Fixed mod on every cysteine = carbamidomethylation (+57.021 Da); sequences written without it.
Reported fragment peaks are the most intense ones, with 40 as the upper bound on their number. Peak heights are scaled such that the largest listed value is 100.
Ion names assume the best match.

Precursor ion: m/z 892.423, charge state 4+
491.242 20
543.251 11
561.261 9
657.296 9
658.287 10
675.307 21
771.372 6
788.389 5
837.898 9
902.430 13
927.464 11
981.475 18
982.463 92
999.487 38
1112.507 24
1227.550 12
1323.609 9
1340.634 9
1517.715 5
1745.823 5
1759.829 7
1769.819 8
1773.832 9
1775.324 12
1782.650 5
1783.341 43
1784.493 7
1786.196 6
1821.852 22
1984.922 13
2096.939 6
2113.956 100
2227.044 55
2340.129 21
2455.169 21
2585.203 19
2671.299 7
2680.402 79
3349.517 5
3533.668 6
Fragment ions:
491.242,y8-H2O²⁺
543.251,y4-H2O
561.261,y4
657.296,y5-H2O
658.287,y5-NH3
675.307,y5
771.372,y6-NH3
788.389,y6
837.898,b15²⁺
902.430,y7
981.475,y8-H2O
982.463,y16²⁺
999.487,y8
1112.507,y9-H2O
1227.550,y10
1323.609,y11-NH3
1340.634,y11
1745.823,y14
1821.852,b16
1984.922,b17
2096.939,b18-NH3
2113.956,b18
2227.044,b19
2340.129,b20
Proposed sequence: ADAQQNKFNKDQQSAFYEILN(-17.03)MPNLNEEQR
How sure: 40%
Observed mass: 3565.663 Da

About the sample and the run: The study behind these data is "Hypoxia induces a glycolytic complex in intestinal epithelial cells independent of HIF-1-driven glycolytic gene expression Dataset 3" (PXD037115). The sample originates from Homo sapiens. The sample: strain: Caco-2; material: cells. Enzyme: trypsin. Spectra were acquired on Q Exactive. Processing: isotope clusters collapsed and converted to charge 1; other peaks left as measured.